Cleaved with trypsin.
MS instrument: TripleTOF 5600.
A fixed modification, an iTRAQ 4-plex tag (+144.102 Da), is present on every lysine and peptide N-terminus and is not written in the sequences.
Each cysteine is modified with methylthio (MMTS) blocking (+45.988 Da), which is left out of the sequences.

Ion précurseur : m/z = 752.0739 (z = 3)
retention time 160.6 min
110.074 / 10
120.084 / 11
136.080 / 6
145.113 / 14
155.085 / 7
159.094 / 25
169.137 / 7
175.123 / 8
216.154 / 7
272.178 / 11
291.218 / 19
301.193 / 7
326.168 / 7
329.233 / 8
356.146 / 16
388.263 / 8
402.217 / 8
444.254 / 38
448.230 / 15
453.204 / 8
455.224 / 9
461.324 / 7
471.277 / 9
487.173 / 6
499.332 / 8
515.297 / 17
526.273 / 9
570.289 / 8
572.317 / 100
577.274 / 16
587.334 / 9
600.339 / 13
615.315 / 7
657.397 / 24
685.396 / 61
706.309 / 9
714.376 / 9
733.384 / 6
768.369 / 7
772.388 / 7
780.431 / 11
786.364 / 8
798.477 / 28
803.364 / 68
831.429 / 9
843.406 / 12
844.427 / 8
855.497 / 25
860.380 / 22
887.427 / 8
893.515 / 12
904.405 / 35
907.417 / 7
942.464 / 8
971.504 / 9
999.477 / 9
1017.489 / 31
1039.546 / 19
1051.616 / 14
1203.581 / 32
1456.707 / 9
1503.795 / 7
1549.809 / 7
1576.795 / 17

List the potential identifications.
ALDAGIIGPVWLTPEEMAAR (very strong, 99%)

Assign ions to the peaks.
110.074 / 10 [?]
120.084 / 11 [?]
136.080 / 6 [?]
145.113 / 14 [?]
155.085 / 7 [?]
159.094 / 25 [imm W]
169.137 / 7 [?]
175.123 / 8 [?]
216.154 / 7 [?]
272.178 / 11 [?]
291.218 / 19 [?]
301.193 / 7 [?]
326.168 / 7 [?]
329.233 / 8 [b2]
356.146 / 16 [?]
388.263 / 8 [?]
402.217 / 8 [?]
444.254 / 38 [b3]
448.230 / 15 [y4]
453.204 / 8 [?]
455.224 / 9 [?]
461.324 / 7 [?]
471.277 / 9 [?]
487.173 / 6 [?]
499.332 / 8 [?]
515.297 / 17 [b4]
526.273 / 9 [?]
570.289 / 8 [?]
572.317 / 100 [b5]
577.274 / 16 [y5]
587.334 / 9 [?]
600.339 / 13 [?]
615.315 / 7 [?]
657.397 / 24 [a6]
685.396 / 61 [b6]
706.309 / 9 [y6]
714.376 / 9 [?]
733.384 / 6 [?]
768.369 / 7 [?]
772.388 / 7 [?]
780.431 / 11 [?]
786.364 / 8 [?]
798.477 / 28 [b7]
803.364 / 68 [y7]
831.429 / 9 [?]
843.406 / 12 [?]
844.427 / 8 [?]
855.497 / 25 [b8]
860.380 / 22 [?]
887.427 / 8 [?]
893.515 / 12 [?]
904.405 / 35 [y8]
907.417 / 7 [?]
942.464 / 8 [?]
971.504 / 9 [?]
999.477 / 9 [y9-H2O]
1017.489 / 31 [y9]
1039.546 / 19 [?]
1051.616 / 14 [b10]
1203.581 / 32 [y10]
1456.707 / 9 [y13]
1503.795 / 7 [?]
1549.809 / 7 [?]
1576.795 / 17 [?]

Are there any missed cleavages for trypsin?
There are none.

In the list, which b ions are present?
b2, b3, b4, b5, b6, b7, b8 and b10.